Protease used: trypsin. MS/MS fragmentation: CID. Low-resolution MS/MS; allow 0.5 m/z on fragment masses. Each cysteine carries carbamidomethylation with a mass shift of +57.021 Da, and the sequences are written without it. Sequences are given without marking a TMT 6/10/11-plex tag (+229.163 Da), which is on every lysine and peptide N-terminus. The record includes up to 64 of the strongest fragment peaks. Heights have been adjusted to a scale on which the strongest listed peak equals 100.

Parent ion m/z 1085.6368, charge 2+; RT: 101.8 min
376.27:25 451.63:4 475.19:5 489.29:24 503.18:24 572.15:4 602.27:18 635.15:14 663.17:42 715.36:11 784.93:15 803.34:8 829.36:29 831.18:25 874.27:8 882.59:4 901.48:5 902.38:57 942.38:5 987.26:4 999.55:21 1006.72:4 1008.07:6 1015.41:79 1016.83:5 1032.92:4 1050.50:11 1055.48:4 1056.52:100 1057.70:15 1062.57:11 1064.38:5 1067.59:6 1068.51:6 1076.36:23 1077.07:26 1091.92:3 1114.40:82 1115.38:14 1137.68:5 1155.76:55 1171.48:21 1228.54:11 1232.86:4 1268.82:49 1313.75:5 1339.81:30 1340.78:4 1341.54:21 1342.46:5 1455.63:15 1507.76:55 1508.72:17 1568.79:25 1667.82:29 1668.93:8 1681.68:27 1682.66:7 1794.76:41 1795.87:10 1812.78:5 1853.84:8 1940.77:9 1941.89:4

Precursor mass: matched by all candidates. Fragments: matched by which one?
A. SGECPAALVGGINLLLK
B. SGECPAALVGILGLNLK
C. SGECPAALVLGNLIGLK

Best fit: A
b and y ions with a match: 28 for A, 20 for B and 18 for C.

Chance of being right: 0.99
Peak labels: 376.27 [y1], 475.19 [a3], 489.29 [y2], 503.18 [b3], 602.27 [y3], 635.15 [a4 or y10++], 663.17 [b4], 715.36 [y4], 803.34 [a6], 829.36 [y5], 831.18 [b6], 874.27 [a7], 902.38 [b7], 942.38 [y6], 987.26 [a8], 999.55 [y7], 1015.41 [b8], 1056.52 [y8], 1057.70 [y8 M+1], 1076.36 [prec-H2O++], 1114.40 [b9], 1115.38 [b9 M+1], 1137.68 [y9-H2O], 1155.76 [y9], 1171.48 [b10], 1228.54 [b11], 1268.82 [y10], 1339.81 [y11], 1340.78 [y11 M+1], 1341.54 [b12], 1342.46 [b12 M+1], 1455.63 [b13], 1507.76 [y13], 1508.72 [y13 M+1], 1568.79 [b14], 1667.82 [y14], 1668.93 [y14 M+1], 1681.68 [b15], 1682.66 [b15 M+1], 1794.76 [b16], 1795.87 [b16 M+1], 1853.84 [y16]